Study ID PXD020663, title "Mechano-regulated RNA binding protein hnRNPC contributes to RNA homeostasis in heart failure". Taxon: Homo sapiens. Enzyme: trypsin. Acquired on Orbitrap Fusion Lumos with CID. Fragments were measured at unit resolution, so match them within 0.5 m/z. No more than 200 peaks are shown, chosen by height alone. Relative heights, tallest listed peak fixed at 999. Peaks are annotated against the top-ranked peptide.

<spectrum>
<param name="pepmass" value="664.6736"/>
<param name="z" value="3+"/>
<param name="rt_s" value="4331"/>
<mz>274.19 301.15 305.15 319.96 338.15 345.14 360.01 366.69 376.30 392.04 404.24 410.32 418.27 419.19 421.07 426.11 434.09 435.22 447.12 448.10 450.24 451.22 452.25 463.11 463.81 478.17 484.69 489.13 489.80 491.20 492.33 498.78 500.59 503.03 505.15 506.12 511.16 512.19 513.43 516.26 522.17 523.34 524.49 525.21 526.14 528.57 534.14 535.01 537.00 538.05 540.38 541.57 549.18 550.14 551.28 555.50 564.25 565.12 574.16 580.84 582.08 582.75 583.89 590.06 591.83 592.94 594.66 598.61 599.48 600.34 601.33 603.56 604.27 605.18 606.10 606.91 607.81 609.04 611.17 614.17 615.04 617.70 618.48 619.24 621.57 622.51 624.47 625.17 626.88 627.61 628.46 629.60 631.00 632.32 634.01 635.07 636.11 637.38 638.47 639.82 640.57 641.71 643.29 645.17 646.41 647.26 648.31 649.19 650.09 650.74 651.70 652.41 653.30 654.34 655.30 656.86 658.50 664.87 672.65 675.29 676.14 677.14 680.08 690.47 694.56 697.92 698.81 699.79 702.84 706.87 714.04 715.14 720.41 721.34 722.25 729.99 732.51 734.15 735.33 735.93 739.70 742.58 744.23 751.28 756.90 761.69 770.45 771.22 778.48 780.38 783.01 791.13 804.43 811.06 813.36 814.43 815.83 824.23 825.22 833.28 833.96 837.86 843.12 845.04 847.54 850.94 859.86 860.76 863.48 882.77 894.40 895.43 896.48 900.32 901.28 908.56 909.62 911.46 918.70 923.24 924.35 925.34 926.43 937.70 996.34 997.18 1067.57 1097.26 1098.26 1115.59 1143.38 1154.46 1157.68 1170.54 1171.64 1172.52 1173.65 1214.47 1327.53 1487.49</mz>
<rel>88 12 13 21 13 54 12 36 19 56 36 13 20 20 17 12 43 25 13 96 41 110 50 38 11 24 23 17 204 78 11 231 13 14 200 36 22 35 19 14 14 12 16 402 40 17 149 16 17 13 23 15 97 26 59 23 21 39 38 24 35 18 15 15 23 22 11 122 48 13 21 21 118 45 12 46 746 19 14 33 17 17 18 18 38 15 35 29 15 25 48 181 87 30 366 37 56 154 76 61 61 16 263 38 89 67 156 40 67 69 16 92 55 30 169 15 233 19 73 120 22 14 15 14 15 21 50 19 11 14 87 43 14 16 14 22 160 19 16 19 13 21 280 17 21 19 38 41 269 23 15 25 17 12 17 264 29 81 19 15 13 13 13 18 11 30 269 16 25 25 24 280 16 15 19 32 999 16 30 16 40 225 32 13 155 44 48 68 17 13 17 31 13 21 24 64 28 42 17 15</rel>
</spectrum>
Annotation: y2 = 274.19 | y3 = 345.14 | y4 = 505.15 | y6 = 778.48 | y7 = 925.34 | y8 = 996.34 | y9²⁺ = 549.18 | y10²⁺ = 631.00 | b2 = 491.20 | b3 = 604.27 | b4 = 675.29 | b5 = 732.51 | b6 = 895.43 | b8 = 1067.57 | b8²⁺ = 534.14 | b9 = 1214.47 | b9²⁺ = 607.81 | b11²⁺ = 744.23 | b12²⁺ = 824.23 | b13²⁺ = 859.86 | b14²⁺ = 909.62 | b8-H2O²⁺ = 525.21 | b10-H2O²⁺ = 655.30 | b7-H2O²⁺ or y8-H2O²⁺ = 489.80 | y8²⁺ or b7²⁺ = 498.78 | b2 iso1 = 492.33 | y4 iso1 = 506.12 | b3 iso1 = 605.18 | b4 iso1 = 676.14 | b6 iso1 = 896.48 | y7 iso1 = 926.43 | y8 iso1 = 997.18
Assignment: [TMTpro]-SVIAGYTAM[Oxidation]LC[Carbamidomethyl]C[Carbamidomethyl]AVR (99%)
Chemical formula: C78[13C]7H143N21[15N]2O25S3
Calculated monoisotopic mass: 1990.9963 Da
Explained intensity: 48%
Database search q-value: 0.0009
Measured neutral mass: 1990.999 Da
Order not fixed by the main ion series: S1-V2, L10-C11